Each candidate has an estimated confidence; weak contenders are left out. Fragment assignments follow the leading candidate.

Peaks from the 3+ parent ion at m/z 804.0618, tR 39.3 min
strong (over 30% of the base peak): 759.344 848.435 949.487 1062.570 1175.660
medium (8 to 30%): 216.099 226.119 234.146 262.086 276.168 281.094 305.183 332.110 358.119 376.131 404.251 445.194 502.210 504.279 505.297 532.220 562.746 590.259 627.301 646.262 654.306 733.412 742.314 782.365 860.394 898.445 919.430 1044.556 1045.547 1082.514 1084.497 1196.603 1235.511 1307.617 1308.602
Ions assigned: 216.099 internal-SQ | 234.146 y2 | 262.086 internal-TC[+57.0215] | 305.183 y3 | 332.110 internal-TDD | 358.119 internal-C[+57.0215]SQ-H2O | 376.131 internal-C[+57.0215]SQ | 404.251 y4 | 445.194 internal-LTDD | 502.210 b9-NH3(2+) | 505.297 y5 | 532.220 b5 | 646.262 b6 | 733.412 y7 | 742.314 b7-NH3 | 759.344 b7 | 848.435 y8 | 860.394 b8 | 949.487 y9 | 1044.556 y10-H2O | 1045.547 y10-NH3 | 1062.570 y10 | 1175.660 y11 | 1235.511 b11
Top hit: AGKDC[+57.0215]NITC[+57.0215]SQLLTDDITVASK
Estimated probability: 99%
Close rivals: none
Calculated monoisotopic mass: 2409.1516 Da
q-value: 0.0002
Residues the ladder does not order: A1-C5, C9-Q11, D16-I17, S21-K22

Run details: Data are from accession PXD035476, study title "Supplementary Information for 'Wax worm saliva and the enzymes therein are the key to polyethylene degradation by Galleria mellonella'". Sample origin: Galleria mellonella. Saliva diluted in Tris-Cl/NaCl/DTT/glycerol buffer; tryptic peptides separated on Easy-nLC 1000 with PepMap C18 (15 cm), 60 min gradient; Q Exactive HF, data-dependent top-15 HCD, positive mode; Sequest/Proteome Discoverer search. Conditions of this sample: material: saliva; time: larva; medium: beeswax. Enzymatic digestion was performed using trypsin. The measurements were made on Q Exactive HF.